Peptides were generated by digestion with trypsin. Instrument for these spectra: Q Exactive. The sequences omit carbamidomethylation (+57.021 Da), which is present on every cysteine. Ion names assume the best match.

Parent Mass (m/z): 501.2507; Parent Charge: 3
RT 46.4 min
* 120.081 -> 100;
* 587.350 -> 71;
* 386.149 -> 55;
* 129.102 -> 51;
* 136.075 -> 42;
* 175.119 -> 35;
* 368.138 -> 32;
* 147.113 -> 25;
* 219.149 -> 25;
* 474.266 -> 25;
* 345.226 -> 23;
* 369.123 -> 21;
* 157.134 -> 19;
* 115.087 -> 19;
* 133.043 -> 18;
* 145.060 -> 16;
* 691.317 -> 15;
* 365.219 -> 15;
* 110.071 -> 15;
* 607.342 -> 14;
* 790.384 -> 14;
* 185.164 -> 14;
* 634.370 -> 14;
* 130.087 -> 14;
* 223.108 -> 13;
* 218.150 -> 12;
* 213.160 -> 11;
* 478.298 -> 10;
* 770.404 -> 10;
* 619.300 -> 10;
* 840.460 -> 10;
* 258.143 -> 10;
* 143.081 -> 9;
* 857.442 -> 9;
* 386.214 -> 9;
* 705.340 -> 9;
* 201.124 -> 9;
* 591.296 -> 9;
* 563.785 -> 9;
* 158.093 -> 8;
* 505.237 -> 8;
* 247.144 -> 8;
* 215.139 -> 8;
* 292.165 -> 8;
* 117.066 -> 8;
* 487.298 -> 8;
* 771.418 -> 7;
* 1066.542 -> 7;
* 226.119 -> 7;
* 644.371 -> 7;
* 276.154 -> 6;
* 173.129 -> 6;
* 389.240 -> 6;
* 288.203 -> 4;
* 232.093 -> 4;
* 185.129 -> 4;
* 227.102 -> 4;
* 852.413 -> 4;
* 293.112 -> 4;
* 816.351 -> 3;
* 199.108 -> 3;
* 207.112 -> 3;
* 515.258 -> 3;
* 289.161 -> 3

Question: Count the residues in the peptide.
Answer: A total of 12 residues.

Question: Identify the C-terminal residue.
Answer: Arginine, written R.

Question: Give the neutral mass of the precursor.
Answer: 1500.730 Da = 3 × (m/z − 1.00728).

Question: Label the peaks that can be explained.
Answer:
* 120.08 = Imm-F
* 175.12 = y1
* 219.15 = a2
* 110.07 = Imm-H
* 634.37 = y5
* 619.30 = y10-H2O++
* 386.21 = y6++
* 563.79 = y9++
* 158.09 = y1-NH3
* 247.14 = b2
* 487.30 = y4
* 771.42 = y6
* 288.20 = y2
* 515.26 = y8++

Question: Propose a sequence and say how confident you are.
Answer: FVEPEEHFQAIR
How sure: confident, 99%

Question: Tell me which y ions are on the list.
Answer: y1, y2, y4, y5, y6, y8 and y9.

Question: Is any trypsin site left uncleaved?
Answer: No.

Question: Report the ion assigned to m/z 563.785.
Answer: Peak at m/z 563.785, assigned y9++: the last 9 residues (PEEHFQAIR), charge 2+.